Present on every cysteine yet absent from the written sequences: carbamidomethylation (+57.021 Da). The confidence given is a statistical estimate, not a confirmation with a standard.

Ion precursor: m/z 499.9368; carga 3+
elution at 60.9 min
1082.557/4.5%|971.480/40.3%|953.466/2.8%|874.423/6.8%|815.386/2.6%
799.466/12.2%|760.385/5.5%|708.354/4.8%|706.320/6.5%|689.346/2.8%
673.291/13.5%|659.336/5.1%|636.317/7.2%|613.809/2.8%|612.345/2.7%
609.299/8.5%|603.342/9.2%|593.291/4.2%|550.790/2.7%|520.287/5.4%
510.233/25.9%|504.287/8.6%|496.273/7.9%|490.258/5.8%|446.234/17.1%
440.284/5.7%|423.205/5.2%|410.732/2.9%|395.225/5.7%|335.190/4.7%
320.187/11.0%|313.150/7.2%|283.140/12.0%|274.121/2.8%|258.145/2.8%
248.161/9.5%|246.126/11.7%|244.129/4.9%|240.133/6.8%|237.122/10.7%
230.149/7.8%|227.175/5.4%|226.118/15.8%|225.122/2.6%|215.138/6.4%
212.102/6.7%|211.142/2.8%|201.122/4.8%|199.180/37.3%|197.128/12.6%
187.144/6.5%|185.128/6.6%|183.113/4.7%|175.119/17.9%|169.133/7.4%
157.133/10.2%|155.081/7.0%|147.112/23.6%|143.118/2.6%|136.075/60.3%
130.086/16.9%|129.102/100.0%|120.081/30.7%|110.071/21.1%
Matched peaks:
120.081 Imm-F
129.102 y1-H2O
130.086 y1-NH3
136.075 Imm-Y
147.112 y1
199.180 a2
227.175 b2
230.149 y2-H2O
248.161 y2
313.150 PNT internal
395.225 y3
496.273 y4
636.317 y11 2+
659.336 y5
760.385 y6
874.423 y7
953.466 y8-H2O
971.480 y8
1082.557 y9-NH3
ID: LIGDKPNTYTFTK, probability 99%
Modifications: none
Elemental formula: C69H108N16O21
Mass error: +0.7 ppm
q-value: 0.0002
Taxon: Mytilus edulis
Residues whose order the peaks leave open: G3-K5

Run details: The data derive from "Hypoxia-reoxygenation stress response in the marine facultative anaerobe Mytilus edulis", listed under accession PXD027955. The sample was sourced from Mytilus edulis. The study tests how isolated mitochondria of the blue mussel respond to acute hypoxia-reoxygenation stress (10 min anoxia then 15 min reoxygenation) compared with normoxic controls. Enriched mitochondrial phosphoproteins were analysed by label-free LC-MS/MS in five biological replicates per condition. Sample conditions: material: digestive gland mitochondria; extract: phosphoprotein enrichment; treatment: normoxic control. Digestion: trypsin. Instrument: Q Exactive.